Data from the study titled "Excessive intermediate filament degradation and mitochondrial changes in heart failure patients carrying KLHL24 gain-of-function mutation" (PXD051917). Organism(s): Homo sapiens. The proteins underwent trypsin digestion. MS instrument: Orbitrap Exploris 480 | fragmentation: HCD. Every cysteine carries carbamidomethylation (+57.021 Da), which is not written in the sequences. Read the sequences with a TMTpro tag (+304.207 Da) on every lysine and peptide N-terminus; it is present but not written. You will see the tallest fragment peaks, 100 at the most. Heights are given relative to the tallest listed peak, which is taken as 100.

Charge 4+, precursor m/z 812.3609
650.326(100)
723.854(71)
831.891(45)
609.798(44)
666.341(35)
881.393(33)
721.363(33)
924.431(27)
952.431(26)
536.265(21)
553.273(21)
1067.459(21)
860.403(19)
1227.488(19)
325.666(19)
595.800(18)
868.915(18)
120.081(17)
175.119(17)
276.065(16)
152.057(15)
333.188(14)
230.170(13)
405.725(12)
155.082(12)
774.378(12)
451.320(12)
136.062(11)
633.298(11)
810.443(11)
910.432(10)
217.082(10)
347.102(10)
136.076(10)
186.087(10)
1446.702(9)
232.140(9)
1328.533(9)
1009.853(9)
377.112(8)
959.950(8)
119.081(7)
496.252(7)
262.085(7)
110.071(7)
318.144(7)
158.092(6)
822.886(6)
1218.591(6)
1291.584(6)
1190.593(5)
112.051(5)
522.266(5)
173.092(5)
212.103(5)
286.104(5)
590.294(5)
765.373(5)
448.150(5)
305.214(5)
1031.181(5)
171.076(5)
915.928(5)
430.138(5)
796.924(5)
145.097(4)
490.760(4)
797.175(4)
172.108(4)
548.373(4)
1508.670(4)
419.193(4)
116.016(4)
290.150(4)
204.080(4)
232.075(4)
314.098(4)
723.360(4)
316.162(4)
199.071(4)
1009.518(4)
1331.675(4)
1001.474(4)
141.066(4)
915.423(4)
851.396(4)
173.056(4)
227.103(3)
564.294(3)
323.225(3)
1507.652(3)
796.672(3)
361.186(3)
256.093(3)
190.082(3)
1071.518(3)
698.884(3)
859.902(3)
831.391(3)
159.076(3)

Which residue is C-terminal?
Residue: arginine (R).

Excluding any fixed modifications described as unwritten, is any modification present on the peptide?
No, none to report.

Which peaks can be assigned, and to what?
175.119 = y(1) +R; 232.140 = y(2) +G; 333.188 = y(3) +T; 496.252 = y(4) +Y; 553.273 = y(5) +G; 650.326 = y(6) +P; 325.666 = y(6) 2+; 721.363 = y(7) +A; 361.186 = y(7) 2+; 881.393 = y(8) +C; 952.431 = y(9) +A; 1067.459 = y(10) +D; 1227.488 = y(11) +C; 1328.533 = y(12) +T; 810.443 = b(4); 405.725 = b(4) 2+; 1071.518 = b(6) +TC; 536.265 = b(6) 2+; 1218.591 = b(7) +F; 609.798 = b(7) 2+; 1331.675 = b(8) +L; 666.341 = b(8) 2+; 1446.702 = b(9) +D; 723.854 = b(9) 2+; 774.378 = b(10) 2+ +T; 831.891 = b(11) 2+ +D; 860.403 = b(12) 2+ +G; 924.431 = b(13) 2+ +Q; 959.950 = b(14) 2+ +A; 158.092 = y(1)-NH3; 316.162 = y(3)-NH3; 633.298 = y(6)-NH3; 765.373 = b(10)-H2O 2+; 822.886 = b(11)-H2O 2+; 851.396 = b(12)-H2O 2+; 915.423 = b(13)-H2O 2+; 1001.474 = b(15)-H2O 2+; 1190.593 = a(7); 141.066 = internal-TG-H2O; 145.097 = internal-AT-CO; 155.082 = internal-PG; 159.076 = internal-TG; 173.056 = internal-DG; 173.092 = internal-AT; 186.087 = internal-GQ; 199.071 = internal-DT-H2O; 204.080 = internal-AC-CO; 217.082 = internal-DT; 232.075 = internal-AC; 262.085 = internal-TC; 276.065 = internal-CD; 318.144 = internal-PGY; 347.102 = internal-CDA; 377.112 = internal-DTC; 419.193 = internal-PGYT; 448.150 = internal-ATCD; 120.081 = F immonium; 136.076 = Y immonium; 305.214 = tag ion; 915.928 = b(13)-H2O 2+ iso1

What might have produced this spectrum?
RFSDTCFLDTDGQATCDACAPGYTGR - 99%